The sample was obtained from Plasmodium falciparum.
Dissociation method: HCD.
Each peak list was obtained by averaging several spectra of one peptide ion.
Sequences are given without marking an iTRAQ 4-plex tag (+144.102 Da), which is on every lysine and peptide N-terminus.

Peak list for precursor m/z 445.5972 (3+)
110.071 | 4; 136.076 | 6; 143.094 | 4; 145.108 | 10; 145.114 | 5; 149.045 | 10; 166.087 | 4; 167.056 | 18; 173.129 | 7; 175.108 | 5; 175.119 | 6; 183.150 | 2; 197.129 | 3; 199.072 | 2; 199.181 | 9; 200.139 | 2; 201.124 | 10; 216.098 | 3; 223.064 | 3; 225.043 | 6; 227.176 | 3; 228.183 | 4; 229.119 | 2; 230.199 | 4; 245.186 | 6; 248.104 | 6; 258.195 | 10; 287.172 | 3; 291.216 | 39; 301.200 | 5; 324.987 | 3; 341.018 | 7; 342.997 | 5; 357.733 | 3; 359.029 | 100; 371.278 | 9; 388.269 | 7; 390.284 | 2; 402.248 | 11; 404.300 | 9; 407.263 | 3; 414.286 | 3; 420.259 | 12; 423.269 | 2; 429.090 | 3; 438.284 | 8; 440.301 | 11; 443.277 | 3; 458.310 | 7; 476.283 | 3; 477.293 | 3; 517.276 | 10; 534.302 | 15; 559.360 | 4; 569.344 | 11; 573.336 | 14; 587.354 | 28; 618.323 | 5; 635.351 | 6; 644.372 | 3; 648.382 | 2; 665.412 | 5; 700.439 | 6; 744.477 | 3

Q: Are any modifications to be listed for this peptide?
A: No, none.

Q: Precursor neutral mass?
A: Subtract 1.00728 from the m/z and multiply the result by 3: 1333.770 Da.

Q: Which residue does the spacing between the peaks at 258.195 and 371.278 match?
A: Taking the difference yields 113.083, in agreement with leucine or isoleucine (L/I), residue mass 113.084.

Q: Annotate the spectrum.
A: 291.216 y1; 420.259 y2; 534.302 y3; 635.351 y4; 258.195 b1; 371.278 b2; 458.310 b3; 587.354 b4; 700.439 b5; 402.248 y2-H2O; 517.276 y3-NH3; 618.323 y4-NH3; 440.301 b3-H2O; 569.344 b4-H2O; 230.199 a1; 559.360 a4; 145.108 intact tag

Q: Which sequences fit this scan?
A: ILSELTNEK
ID confidence: very strong

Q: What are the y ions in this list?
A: y1, y2, y3 and y4.

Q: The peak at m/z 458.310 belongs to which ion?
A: m/z 458.310 is due to b3, that is, the first 3 residues (ILS), charge 1+.

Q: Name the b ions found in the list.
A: b1, b2, b3, b4 and b5.